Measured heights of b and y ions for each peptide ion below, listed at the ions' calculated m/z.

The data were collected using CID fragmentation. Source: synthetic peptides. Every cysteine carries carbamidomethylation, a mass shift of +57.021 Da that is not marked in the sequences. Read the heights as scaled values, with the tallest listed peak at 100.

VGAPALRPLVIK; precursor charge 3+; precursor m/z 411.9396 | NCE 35
[157.097,9] = b2
[228.134,6] = b3
[455.316,1] = y8^2
[503.842,35] = y9^2
[539.361,52] = y10^2
[567.872,100] = y11^2

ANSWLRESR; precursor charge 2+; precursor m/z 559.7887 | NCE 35
[175.119,6] = y1
[186.087,4] = b2
[262.151,85] = y2
[273.119,4] = b3
[274.151,4] = y4^2
[330.693,2] = y5^2
[391.194,9] = y3
[423.733,4] = y6^2
[429.217,1] = b7^2
[459.199,2] = b4
[467.249,12] = y7^2
[472.733,4] = b8^2
[524.270,6] = y8^2
[547.295,2] = y4
[660.379,2] = y5
[728.384,10] = b6
[857.426,100] = b7
[944.458,12] = b8

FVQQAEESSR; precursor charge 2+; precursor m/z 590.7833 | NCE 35
[175.119,2] = y1
[247.144,21] = b2
[262.151,9] = y2
[349.183,31] = y3
[375.203,27] = b3
[467.715,100] = y8^2
[478.226,44] = y4
[503.261,17] = b4
[517.249,9] = y9^2
[574.298,32] = b5
[607.268,65] = y5
[678.305,71] = y6
[703.341,13] = b6
[806.364,79] = y7
[832.384,11] = b7
[919.416,6] = b8
[934.422,65] = y8
[1006.448,2] = b9
[1033.491,1] = y9

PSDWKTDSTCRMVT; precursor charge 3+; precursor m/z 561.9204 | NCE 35
[185.092,5] = b2
[219.134,2] = y2
[300.119,9] = b3
[333.657,1] = y5^2
[350.174,2] = y3
[358.174,3] = b6^2
[384.181,2] = y6^2
[415.688,18] = b7^2
[427.697,2] = y7^2
[459.204,4] = b8^2
[485.210,5] = y8^2
[486.198,29] = b4
[506.276,17] = y4
[509.727,2] = b9^2
[535.734,21] = y9^2
[589.743,11] = b10^2
[599.781,11] = y10^2
[614.293,7] = b5
[666.306,15] = y5
[667.793,5] = b11^2
[692.821,45] = y11^2
[715.341,4] = b6
[733.314,39] = b12^2
[750.334,62] = y12^2
[767.354,9] = y6
[782.848,57] = b13^2
[793.851,100] = y13^2
[830.368,3] = b7
[854.386,17] = y7
[917.400,2] = b8
[969.413,5] = y8
[1070.460,7] = y9

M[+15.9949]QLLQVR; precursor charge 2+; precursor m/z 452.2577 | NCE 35
[175.119,15] = y1
[258.169,6] = y4^2
[274.187,24] = y2
[276.101,48] = b2
[314.711,4] = y5^2
[378.740,2] = y6^2
[389.185,59] = b3
[402.246,48] = y3
[502.269,19] = b4
[515.330,97] = y4
[628.414,100] = y5
[630.328,10] = b5
[729.396,10] = b6
[756.473,8] = y6

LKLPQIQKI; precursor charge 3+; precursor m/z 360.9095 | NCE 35
[132.102,6] = y1
[226.665,2] = b4^2
[242.186,16] = b2
[251.173,7] = y4^2
[260.197,5] = y2
[290.694,36] = b5^2
[315.203,2] = y5^2
[347.237,17] = b6^2
[355.270,100] = b3
[388.255,22] = y3
[411.266,2] = b7^2
[420.271,40] = y7^2
[452.323,2] = b4
[475.313,17] = b8^2
[484.319,61] = y8^2
[501.340,43] = y4
[580.382,14] = b5
[629.398,2] = y5